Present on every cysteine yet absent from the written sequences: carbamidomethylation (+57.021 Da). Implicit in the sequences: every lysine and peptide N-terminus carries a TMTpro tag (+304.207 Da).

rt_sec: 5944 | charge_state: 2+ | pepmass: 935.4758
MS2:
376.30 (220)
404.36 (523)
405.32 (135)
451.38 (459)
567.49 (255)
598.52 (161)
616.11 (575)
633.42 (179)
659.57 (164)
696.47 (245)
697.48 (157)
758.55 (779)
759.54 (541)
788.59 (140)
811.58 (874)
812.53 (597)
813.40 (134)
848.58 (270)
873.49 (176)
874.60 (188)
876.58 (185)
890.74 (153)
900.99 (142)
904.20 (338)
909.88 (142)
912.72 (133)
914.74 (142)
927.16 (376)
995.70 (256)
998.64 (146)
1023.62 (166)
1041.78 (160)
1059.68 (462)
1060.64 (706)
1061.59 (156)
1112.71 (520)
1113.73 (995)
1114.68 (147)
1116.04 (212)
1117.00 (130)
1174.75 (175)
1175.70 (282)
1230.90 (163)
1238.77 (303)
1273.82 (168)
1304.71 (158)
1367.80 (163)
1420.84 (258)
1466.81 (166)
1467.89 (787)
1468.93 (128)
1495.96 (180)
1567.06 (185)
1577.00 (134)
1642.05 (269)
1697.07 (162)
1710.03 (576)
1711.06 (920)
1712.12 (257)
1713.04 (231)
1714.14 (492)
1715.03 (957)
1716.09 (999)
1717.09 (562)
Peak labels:
376.30	a1
404.36	b1
405.32	b1 isotope
451.38	y1
567.49	b2
598.52	y2
696.47	b3
758.55	y3
811.58	b4
873.49	y4
1059.68	y5
1112.71	b6
1174.75	y6
1466.81	y8
Top hit: VYEDWDCFK
Posterior probability: 0.99
Modified residues: only the fixed ones
Precursor error: +5.7 ppm
Backbone bonds with an ion: 8 of 8
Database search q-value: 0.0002
Source protein: Mini-chromosome maintenance complex-binding protein (MCMBP, Q9BTE3)
Residues: 243-251
Species: Homo sapiens
Measured neutral mass: 1868.937 Da
Stretches of unproven order: none

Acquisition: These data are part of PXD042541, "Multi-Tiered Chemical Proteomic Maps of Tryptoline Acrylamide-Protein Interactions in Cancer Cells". Biological source: Homo sapiens. Conditions of this sample: strain: Ramos; material: cells. Proteins were cut into peptides with trypsin. Fragmentation = CID. Fragment masses are of low resolution, good to about 0.5 m/z.